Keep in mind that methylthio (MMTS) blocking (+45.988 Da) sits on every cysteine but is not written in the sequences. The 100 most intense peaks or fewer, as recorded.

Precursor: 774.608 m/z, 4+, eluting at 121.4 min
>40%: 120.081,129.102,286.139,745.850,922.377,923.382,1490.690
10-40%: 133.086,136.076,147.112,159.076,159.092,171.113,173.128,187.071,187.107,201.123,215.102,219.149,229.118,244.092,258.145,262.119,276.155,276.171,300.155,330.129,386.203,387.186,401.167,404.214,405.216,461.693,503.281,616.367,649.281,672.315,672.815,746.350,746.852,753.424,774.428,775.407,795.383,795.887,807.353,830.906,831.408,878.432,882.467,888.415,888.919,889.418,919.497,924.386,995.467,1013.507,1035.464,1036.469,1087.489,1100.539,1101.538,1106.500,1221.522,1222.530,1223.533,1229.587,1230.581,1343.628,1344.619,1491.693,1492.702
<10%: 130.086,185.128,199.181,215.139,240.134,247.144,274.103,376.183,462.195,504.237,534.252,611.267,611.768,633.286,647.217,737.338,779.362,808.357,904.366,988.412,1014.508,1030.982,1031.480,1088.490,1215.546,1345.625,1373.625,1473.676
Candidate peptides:
* FKEEDSADLADVDAVFNESMEHLVQEK: secure, 99%
Formula: C133H203N33O50S; Matched intensity: 87%; Species: Marchantia polymorpha; Observed mass: 3094.403 Da; Residues whose order the peaks leave open: F1-K2, S6-A7
Interpreted peaks: b8 = 922.38; F immonium = 120.08; y12²⁺ = 745.85; int(ADV) = 286.14; y12 = 1490.69; y1-H2O = 129.10; b8+i = 923.38; int(AD) = 187.07; y9 = 1100.54; y12²⁺+i = 746.35; int(DL-CO) = 201.12; y15²⁺+i = 888.92; b11 = 1221.52; y11 = 1343.63; int(ADVD) = 401.17; y15²⁺ = 888.42; int(DV-CO) = 187.11; y13²⁺ = 795.38; y12+i = 1491.69; y10 = 1229.59; int(ADL) = 300.16; int(DVD) = 330.13; y6 = 753.42; y7 = 882.47; b9 = 1035.46; y9+i = 1101.54; y4 = 503.28; y13²⁺+i = 795.89; int(DV) = 215.10; y14²⁺+i = 831.41; b11+i = 1222.53; y1 = 147.11; y3-H2O = 386.20; y11²⁺+i = 672.82; y11²⁺ = 672.32; b8²⁺ = 461.69; y2 = 276.16; y14²⁺ = 830.91; y3 = 404.21; b5 = 649.28; y12²⁺+2i = 746.85; y5 = 616.37; b7 = 807.35; y3-NH3 = 387.19; y17²⁺ = 995.47; b10 = 1106.50; y15²⁺+2i = 889.42; int(DL) = 229.12; y2-H2O = 258.15; b9+i = 1036.47; y8 = 1013.51; b2 = 276.17; int(FN) = 262.12; int(VF-CO) = 219.15; int(AV) = 171.11; int(SA) = 159.08; y12+2i = 1492.70; b11+2i = 1223.53; b8+2i = 924.39; int(NE) = 244.09; y10+i = 1230.58; y18²⁺+i = 1031.48; b11²⁺+i = 611.77; y18²⁺ = 1030.98; y22-NH3²⁺ = 1215.55; b8-H2O = 904.37; y12-NH3 = 1473.68; b4 = 534.25; b8²⁺+i = 462.20; b11²⁺ = 611.27; int(VF) = 247.14; int(LA) = 185.13; y8+i = 1014.51; y12-NH3²⁺ = 737.34; y1-NH3 = 130.09; b7+i = 808.36; int(DSA) = 274.10

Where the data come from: Species of origin: Marchantia polymorpha. Enzyme: trypsin. MS/MS on Orbitrap Exploris 480, fragmentation by HCD.